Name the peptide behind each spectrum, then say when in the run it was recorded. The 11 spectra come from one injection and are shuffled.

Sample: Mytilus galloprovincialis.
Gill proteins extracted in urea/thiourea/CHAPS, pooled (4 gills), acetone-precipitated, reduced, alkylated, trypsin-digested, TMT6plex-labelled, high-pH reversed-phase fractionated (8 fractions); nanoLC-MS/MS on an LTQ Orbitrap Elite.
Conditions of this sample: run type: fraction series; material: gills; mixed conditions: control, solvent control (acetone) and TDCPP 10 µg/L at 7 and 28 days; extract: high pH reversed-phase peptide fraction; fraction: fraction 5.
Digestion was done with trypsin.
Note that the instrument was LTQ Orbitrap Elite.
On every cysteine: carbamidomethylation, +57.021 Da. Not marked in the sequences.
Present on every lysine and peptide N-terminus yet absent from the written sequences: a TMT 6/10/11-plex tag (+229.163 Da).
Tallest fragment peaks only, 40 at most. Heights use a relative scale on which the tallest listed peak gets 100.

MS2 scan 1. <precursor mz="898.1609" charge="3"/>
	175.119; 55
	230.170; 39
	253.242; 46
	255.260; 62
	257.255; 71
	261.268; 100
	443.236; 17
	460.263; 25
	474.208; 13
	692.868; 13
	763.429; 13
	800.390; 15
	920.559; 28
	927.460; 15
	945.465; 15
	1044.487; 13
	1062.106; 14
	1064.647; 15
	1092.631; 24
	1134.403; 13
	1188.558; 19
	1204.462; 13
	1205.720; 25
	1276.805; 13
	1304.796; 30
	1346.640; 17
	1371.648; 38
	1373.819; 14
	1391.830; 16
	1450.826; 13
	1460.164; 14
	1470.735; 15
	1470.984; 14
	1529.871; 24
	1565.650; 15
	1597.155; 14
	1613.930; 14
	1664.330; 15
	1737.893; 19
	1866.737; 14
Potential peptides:
#1 AKFDATLVSLQDQLEDERR - confident, 99%
Peak identities: 175.119 = y1, 230.170 = tag ion, 1371.648 = y11-NH3, 1304.796 = b8, 920.559 = b4, 460.263 = y3, 1205.720 = b7, 1092.631 = b6, 1188.558 = y9, 443.236 = y3-NH3, 1391.830 = b9, 945.465 = y7, 1064.647 = a6, 800.390 = y6-NH3, 927.460 = y7-H2O, 1373.819 = b9-H2O, 1276.805 = a8
tR = 155.5 min

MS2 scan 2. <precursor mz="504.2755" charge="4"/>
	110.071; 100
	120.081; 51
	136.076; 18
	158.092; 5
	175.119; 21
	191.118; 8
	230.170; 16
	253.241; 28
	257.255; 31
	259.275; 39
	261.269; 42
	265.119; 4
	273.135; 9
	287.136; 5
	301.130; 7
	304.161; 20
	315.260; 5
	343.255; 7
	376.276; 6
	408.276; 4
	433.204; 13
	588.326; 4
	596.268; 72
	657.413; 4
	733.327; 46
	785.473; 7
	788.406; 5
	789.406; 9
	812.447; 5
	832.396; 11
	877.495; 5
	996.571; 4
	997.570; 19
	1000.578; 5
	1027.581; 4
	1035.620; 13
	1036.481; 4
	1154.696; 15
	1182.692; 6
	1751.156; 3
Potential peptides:
#1 IKDYGFVHYEER - confident, 99%
Peak identities: 110.071 = imm. H, 596.268 = y4, 120.081 = imm. F, 733.327 = y5, 175.119 = y1, 304.161 = y2, 136.076 = imm. Y, 230.170 = tag ion, 1154.696 = a6, 433.204 = y3, 1035.620 = b5, 832.396 = y6, 273.135 = int. HY-CO, 301.130 = int. HY, 343.255 = b1, 1182.692 = b6, 158.092 = y1-NH3, 315.260 = a1, 287.136 = y2-NH3, 1036.481 = y8, 408.276 = b3(2+)
tR = 100.9 min

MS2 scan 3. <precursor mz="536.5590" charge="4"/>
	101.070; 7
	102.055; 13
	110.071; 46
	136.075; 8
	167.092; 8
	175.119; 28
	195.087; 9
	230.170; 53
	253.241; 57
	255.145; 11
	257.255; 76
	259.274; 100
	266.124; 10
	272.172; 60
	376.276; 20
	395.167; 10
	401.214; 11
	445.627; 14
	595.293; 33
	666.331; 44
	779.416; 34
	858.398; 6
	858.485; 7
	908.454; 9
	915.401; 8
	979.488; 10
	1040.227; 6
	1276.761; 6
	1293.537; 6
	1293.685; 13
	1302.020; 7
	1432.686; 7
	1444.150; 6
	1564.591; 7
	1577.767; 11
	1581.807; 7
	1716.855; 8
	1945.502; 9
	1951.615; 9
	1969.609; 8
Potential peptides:
#1 KHQALQAELAGHEPR - confident, 99%
Peak identities: 272.172 = y2, 230.170 = tag ion, 110.071 = imm. H, 666.331 = y6, 779.416 = y7, 595.293 = y5, 175.119 = y1, 102.055 = imm. E, 401.214 = y3, 255.145 = y2-NH3, 979.488 = y9, 395.167 = int. AGHE, 266.124 = int. AGH, 908.454 = y8, 101.070 = imm. Q
tR = 55.8 min

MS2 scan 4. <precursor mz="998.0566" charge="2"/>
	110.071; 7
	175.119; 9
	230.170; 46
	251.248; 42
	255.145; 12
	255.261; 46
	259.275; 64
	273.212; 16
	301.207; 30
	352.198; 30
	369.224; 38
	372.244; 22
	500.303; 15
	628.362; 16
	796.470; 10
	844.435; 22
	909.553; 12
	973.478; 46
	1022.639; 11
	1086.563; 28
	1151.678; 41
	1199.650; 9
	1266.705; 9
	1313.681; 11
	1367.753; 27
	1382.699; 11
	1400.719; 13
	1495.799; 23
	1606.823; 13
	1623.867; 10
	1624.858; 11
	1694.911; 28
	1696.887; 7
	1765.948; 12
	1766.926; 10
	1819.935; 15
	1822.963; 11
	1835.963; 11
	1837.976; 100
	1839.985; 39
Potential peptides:
#1 AAQQTDEILNSILPPR - confident, 99%
Peak identities: 230.170 = tag ion, 973.478 = b7, 1151.678 = y10, 369.224 = y3, 352.198 = y3-NH3, 301.207 = b1, 1694.911 = y15, 1086.563 = b8, 1367.753 = y12, 1495.799 = y13, 372.244 = b2, 844.435 = b6, 628.362 = b4, 273.212 = a1, 500.303 = b3, 1400.719 = b11, 909.553 = y8, 255.145 = y2-NH3, 1313.681 = b10, 1382.699 = b11-H2O, 1624.858 = y14 13C, 1022.639 = y9, 1623.867 = y14, 796.470 = y7, 175.119 = y1, 1266.705 = y11, 1199.650 = b9
tR = 171.6 min

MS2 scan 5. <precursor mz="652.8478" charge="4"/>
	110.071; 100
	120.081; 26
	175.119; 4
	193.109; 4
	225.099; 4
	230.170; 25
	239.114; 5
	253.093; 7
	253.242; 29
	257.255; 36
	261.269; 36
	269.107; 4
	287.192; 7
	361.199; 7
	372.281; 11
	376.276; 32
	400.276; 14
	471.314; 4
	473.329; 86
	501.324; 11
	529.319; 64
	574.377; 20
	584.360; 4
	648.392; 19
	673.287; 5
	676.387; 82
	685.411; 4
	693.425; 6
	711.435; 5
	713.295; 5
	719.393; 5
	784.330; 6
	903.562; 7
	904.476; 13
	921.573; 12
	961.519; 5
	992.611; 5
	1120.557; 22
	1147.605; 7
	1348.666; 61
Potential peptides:
#1 GIEFPMTDLDHMAPIHTPK - confident, 99%
Peak identities: 110.071 = imm. H, 473.329 = y2, 676.387 = b4, 529.319 = b3, 1348.666 = b10, 376.276 = y1, 120.081 = imm. F, 230.170 = tag ion, 1120.557 = b8, 574.377 = y3, 648.392 = a4, 400.276 = b2, 904.476 = b6, 921.573 = y6, 501.324 = a3, 372.281 = a2, 903.562 = y6-H2O, 253.093 = int. DH, 287.192 = b1, 693.425 = y4-H2O, 673.287 = int. PMTDLD, 239.114 = int. HT, 992.611 = y7, 711.435 = y4, 225.099 = int. DH-CO, 269.107 = int. HM
tR = 156.8 min

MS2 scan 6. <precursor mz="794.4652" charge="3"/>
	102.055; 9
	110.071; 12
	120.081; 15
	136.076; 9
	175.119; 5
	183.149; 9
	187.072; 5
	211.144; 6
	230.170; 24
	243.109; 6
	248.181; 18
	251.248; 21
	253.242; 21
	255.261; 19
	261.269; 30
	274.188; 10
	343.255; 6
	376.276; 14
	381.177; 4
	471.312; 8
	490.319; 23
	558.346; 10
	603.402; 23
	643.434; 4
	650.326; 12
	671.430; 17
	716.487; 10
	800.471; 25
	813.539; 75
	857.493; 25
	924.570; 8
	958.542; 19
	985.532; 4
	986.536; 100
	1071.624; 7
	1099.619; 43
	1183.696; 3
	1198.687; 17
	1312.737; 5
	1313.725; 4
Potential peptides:
#1 LQSLEGELVNQQPLLNK - confident, 99%
Peak identities: 986.536 = b7, 813.539 = y5, 1099.619 = b8, 857.493 = b6, 800.471 = b5, 230.170 = tag ion, 603.402 = y3, 490.319 = y2, 958.542 = a7, 671.430 = b4, 1198.687 = b9, 376.276 = y1, 716.487 = y4, 558.346 = b3, 183.149 = int. PL-CO, 102.055 = imm. E, 924.570 = y6-NH3, 471.312 = b2, 1071.624 = a8, 211.144 = int. PL, 243.109 = int. NQ, 343.255 = b1, 1312.737 = b10, 187.072 = int. EG, 643.434 = a4, 1183.696 = y8
tR = 179.0 min

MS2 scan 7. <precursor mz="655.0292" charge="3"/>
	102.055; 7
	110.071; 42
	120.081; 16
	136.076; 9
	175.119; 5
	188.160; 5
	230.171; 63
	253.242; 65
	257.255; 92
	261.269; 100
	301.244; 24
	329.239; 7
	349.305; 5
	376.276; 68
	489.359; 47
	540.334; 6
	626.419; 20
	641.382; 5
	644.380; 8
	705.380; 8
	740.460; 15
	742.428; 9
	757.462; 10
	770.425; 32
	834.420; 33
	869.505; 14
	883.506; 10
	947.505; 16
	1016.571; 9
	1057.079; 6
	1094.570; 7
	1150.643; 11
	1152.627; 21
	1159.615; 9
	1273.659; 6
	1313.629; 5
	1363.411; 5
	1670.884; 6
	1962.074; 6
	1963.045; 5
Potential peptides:
#1 VM(ox)QTEIFENHIK - confident, 99%
Peak identities: 376.276 = y1, 230.171 = tag ion, 489.359 = y2, 110.071 = imm. H, 834.420 = b5, 770.425 = b5-CH4SO, 301.244 = a1, 626.419 = y3, 120.081 = imm. F, 947.505 = b6, 740.460 = y4, 869.505 = y5, 883.506 = b6-CH4SO, 1159.615 = b8-CH4SO, 1016.571 = y6, 705.380 = b4, 1094.570 = b7, 102.055 = imm. E, 329.239 = b1, 1273.659 = b9-CH4SO, 540.334 = b3-CH4SO, 641.382 = b4-CH4SO
tR = 106.2 min

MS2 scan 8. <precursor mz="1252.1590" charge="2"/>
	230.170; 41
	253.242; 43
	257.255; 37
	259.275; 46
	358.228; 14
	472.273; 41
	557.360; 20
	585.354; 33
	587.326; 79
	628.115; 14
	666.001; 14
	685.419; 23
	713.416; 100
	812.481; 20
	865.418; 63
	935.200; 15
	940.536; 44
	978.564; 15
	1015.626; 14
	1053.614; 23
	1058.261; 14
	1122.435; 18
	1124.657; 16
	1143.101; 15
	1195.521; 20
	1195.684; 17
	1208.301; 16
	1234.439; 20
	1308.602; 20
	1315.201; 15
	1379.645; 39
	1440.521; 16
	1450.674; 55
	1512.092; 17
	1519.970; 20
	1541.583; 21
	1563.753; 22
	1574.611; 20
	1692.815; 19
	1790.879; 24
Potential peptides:
#1 QNLQVQLAAIQSDYDNLNAR - confident, 99%
Peak identities: 713.416 = b4, 587.326 = y5, 865.418 = y7, 1450.674 = y13, 940.536 = b6, 472.273 = b2, 230.170 = tag ion, 1379.645 = y12, 585.354 = b3, 1790.879 = y16, 685.419 = a4, 1053.614 = b7, 1563.753 = y14, 557.360 = a3, 1308.602 = y11, 1195.521 = y10, 812.481 = b5, 1195.684 = b9, 1124.657 = b8, 358.228 = b1
tR = 172.6 min

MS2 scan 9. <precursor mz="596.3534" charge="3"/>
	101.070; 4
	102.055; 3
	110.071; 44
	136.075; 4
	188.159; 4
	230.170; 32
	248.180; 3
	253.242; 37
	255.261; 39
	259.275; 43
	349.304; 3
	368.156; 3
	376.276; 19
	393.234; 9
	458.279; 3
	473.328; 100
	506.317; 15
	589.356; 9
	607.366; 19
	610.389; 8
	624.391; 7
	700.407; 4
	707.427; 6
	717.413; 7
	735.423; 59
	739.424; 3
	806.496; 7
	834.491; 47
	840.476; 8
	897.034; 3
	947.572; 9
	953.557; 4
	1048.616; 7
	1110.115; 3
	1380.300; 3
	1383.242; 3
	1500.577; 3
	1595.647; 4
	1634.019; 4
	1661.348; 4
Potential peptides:
#1 YITQVITEHPK - confident, 99%
Peak identities: 473.328 = y2, 735.423 = b4, 834.491 = b5, 110.071 = imm. H, 230.170 = tag ion, 607.366 = b3, 376.276 = y1, 506.317 = b2, 947.572 = b6, 393.234 = b1, 589.356 = b3-H2O, 610.389 = y3, 840.476 = y5, 717.413 = b4-H2O, 806.496 = a5, 1048.616 = b7, 707.427 = a4, 953.557 = y6, 101.070 = imm. Q, 136.075 = imm. Y, 739.424 = y4, 102.055 = imm. E, 368.156 = int. TEH
tR = 107.9 min

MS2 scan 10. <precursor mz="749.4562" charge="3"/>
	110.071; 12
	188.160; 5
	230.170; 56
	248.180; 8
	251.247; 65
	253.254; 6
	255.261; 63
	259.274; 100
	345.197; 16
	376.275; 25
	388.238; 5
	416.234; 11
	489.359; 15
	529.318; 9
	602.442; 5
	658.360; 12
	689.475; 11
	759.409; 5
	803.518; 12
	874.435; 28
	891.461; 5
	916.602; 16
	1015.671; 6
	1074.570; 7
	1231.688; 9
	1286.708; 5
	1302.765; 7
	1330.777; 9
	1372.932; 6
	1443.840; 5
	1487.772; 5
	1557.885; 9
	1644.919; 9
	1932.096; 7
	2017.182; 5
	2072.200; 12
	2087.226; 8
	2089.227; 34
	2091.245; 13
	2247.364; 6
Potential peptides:
#1 DALETDKVLNSIIK - confident, 99%
Peak identities: 230.170 = tag ion, 874.435 = b6, 376.275 = y1, 916.602 = y6, 345.197 = b1, 489.359 = y2, 658.360 = b4, 803.518 = y5, 416.234 = b2, 689.475 = y4, 1644.919 = b11, 1231.688 = b7, 1557.885 = b10, 529.318 = b3, 1015.671 = y7, 1372.932 = y8, 388.238 = a2, 602.442 = y3, 1443.840 = b9, 759.409 = b5
tR = 159.0 min

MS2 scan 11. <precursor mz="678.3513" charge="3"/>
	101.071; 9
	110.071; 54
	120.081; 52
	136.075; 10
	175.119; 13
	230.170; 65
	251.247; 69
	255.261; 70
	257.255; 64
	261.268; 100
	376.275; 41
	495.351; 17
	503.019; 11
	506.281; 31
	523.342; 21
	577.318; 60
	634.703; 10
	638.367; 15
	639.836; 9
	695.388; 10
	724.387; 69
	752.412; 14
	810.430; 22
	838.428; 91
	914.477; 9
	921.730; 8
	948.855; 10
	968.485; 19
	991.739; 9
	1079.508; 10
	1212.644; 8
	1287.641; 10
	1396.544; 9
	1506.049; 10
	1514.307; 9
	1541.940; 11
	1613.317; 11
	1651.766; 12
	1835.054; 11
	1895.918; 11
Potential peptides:
#1 FEAFNVQDTNDFK - confident, 99%
Peak identities: 838.428 = b5, 724.387 = b4, 230.170 = tag ion, 577.318 = b3, 120.081 = imm. F, 376.275 = y1, 506.281 = b2, 810.430 = a5, 523.342 = y2, 968.485 = y6, 638.367 = y3, 752.412 = y4, 1079.508 = y7-NH3, 101.071 = imm. Q
tR = 158.8 min